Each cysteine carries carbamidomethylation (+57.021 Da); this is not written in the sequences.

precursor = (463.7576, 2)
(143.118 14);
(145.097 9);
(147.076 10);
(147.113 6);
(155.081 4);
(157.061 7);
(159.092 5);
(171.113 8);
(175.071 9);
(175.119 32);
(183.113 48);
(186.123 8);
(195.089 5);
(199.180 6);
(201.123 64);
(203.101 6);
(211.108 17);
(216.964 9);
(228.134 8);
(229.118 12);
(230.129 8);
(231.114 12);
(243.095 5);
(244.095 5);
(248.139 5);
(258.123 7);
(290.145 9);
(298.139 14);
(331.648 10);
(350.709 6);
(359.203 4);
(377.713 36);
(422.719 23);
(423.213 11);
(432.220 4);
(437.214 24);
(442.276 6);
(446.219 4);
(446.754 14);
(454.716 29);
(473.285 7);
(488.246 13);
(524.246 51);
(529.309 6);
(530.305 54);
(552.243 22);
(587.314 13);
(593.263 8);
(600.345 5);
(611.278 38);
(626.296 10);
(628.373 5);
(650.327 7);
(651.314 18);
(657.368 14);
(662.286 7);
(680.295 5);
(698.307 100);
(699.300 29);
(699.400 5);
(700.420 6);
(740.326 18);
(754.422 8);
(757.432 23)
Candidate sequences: {"TAPGASPGLR": "90%"}
Mods: none; Calculated mass: 925.4981 Da; Explained intensity: 12%; Cleavages seen: 6 of 9; Protein: LEM domain nuclear envelope protein 2 (LEMD2, A0AAA9S085); Protein positions: 143-152; Organism: Bos taurus; Order taken from the database: T1-A2, P7-L9
Peak assignments:
y1	175.119
y4	442.276
y5	529.309
y6	600.345
y7	657.368
y8	754.422
y8^2	377.713
b2-18	155.081
a2	145.097

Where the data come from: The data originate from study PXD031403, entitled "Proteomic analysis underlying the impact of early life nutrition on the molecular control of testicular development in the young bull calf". Organism of origin: Bos taurus. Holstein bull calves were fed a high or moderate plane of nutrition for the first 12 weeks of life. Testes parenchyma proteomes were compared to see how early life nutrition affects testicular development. Experimental condition: material: testes parenchyma. Proteolytic enzyme: trypsin. The fragmentation method was HCD, and the measurements were made on Q Exactive.